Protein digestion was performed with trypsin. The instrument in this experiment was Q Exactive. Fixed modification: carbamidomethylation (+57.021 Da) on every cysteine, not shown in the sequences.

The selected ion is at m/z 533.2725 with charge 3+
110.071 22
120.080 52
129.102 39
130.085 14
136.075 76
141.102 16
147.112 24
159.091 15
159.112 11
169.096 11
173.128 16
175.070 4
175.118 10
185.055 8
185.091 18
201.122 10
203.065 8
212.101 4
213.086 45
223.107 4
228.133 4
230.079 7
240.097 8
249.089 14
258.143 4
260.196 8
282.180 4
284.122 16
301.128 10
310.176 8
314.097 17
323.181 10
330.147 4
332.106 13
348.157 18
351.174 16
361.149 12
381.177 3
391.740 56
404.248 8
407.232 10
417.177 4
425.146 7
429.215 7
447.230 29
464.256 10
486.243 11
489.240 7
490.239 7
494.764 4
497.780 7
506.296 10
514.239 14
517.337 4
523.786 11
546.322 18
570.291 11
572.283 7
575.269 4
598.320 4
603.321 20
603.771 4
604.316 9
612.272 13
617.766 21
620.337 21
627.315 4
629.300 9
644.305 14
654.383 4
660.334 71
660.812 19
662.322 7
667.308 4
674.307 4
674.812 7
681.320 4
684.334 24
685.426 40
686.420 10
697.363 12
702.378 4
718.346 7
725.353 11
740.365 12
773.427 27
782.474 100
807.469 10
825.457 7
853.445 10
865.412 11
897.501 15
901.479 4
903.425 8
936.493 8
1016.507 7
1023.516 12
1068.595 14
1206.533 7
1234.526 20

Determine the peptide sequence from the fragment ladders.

Since the precursor at m/z 533.2725 has charge 3+, its neutral mass is 1596.796 Da.

y ladder, starting at 19.018 for water plus a proton, read from the C-terminus:
y1 147.112: +128.094 = K
y2 310.176: +163.064 = Y
y ion 603.321: +293.145 = possibly H + R (order not shown)
y ion 660.334: +57.013 = G
y ion 773.427: +113.093 = L/I
y ion 936.493: +163.066 = Y
y ion 1023.516: +87.023 = S
Step from the last y ion to MH+: 574.29 = residues left unassigned

b ions: N-terminus first, starting mass one proton (1.007):
b2 249.089: +248.082 = possibly M(+15.99) + T (order not shown)
b3 348.157: +99.068 = V
b4 447.230: +99.073 = V
b6 662.322: +215.092 = possibly N + T, or Q + S (order not shown)

The complement of y 1023.516 lies 128.06 from b 447.230: Q

Reading, N- to C-terminus: (248.082 Da)VVQSYLG(293.145 Da)YK (unresolved stretches are given as masses). I and L are not distinguished.

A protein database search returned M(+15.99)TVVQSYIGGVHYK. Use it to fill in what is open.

- M(+15.99)T: calculated 248.083, observed 248.082
- GVH: calculated 293.149, observed 293.145
Its calculated mass is 1596.797 Da, and the precursor gives 1596.796.

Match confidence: near certain, 99%
What each peak is: 147.112 (y1); 310.176 (y2); 603.321 (y5); 660.334 (y6); 773.427 (y7); 936.493 (y8); 1023.516 (y9); 249.089 (b2); 348.157 (b3); 447.230 (b4); 662.322 (b6); 129.102 (y1-H2O); 130.085 (y1-NH3); 185.091 (b2-CH4SO); 330.147 (b3-H2O); 429.215 (b4-H2O); 598.320 (b6-CH4SO); 644.305 (b6-H2O); 228.133 (IGG internal); 351.174 (GGVH internal); 110.071 (H immonium); 136.075 (Y immonium)